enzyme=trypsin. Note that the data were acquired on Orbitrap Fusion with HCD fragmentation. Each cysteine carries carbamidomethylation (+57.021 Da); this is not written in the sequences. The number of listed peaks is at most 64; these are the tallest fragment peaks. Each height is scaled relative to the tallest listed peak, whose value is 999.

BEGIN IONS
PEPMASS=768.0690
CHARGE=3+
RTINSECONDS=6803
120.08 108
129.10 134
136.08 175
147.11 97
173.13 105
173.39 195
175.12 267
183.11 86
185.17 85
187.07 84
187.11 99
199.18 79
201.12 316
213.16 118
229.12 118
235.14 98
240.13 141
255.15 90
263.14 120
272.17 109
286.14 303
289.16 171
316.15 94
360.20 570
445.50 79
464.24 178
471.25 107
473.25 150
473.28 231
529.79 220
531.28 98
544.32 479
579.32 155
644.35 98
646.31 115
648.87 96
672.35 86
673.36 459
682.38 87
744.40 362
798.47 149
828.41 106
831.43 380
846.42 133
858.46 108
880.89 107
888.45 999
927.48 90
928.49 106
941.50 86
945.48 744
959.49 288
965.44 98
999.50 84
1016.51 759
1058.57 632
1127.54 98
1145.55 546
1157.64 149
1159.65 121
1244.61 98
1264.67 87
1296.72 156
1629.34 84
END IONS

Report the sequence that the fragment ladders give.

At charge 3+, a precursor m/z of 768.0690 gives a neutral mass of 2301.185 Da.

With water plus a proton (19.018) as the starting point, the y ladder from the C-terminus reads:
y1 175.12: +156.10 = R
y2 289.16: +114.04 = N
y3 360.20: +71.04 = A
y4 473.28: +113.08 = L/I
y5 544.32: +71.04 = A
y6 673.36: +129.04 = E
y7 744.40: +71.04 = A
y8 831.43: +87.03 = S
y9 888.45: +57.02 = G
y10 959.49: +71.04 = A
y11 1016.51: +57.02 = G
y12 1145.55: +129.04 = E
y13 1244.61: +99.06 = V
Going from the last y ion to the whole peptide (MH+): 1057.58 = residues not identified by this step

b ladder as read from the N-terminus, with a proton (1.007) as the base:
b2 201.12: +200.11 = a mass that would fit L/I + S, or T + V
b 846.42: +645.30 = residues not identified by this step
b 945.48: +99.06 = V
b 1058.57: +113.09 = L/I
b 1157.64: +99.07 = V

Result: [gap 200.11][gap 645.30]VLVEGAGSAEALANR, incomplete where a mass is shown. Leu and Ile weigh the same, so both are written L.

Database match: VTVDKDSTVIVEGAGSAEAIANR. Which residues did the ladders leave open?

200.11 Da is VT, whose residues add up to 200.116.
645.30 Da is VDKDST, whose residues add up to 645.297.
The whole peptide comes to 2301.181 Da, against 2301.185 measured.

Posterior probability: 99%
Interpreted peaks: [(173.13, "a2"), (175.12, "y1"), (183.11, "b2-H2O"), (185.17, "int VI-CO"), (187.07, "int EG"), (201.12, "b2"), (213.16, "int VI"), (229.12, "int VE"), (286.14, "int VEG"), (289.16, "y2"), (316.15, "int TVD"), (360.20, "y3"), (464.24, "b9-H2O++"), (473.25, "b9++"), (473.28, "y4"), (529.79, "b10++"), (544.32, "y5"), (579.32, "b11++"), (673.36, "y6"), (744.40, "y7"), (828.41, "b8-H2O"), (831.43, "y8"), (846.42, "b8"), (888.45, "y9"), (927.48, "b9-H2O"), (945.48, "b9"), (959.49, "y10"), (999.50, "y11-NH3"), (1016.51, "y11"), (1058.57, "b10"), (1127.54, "y12-H2O"), (1145.55, "y12"), (1157.64, "b11"), (1244.61, "y13")]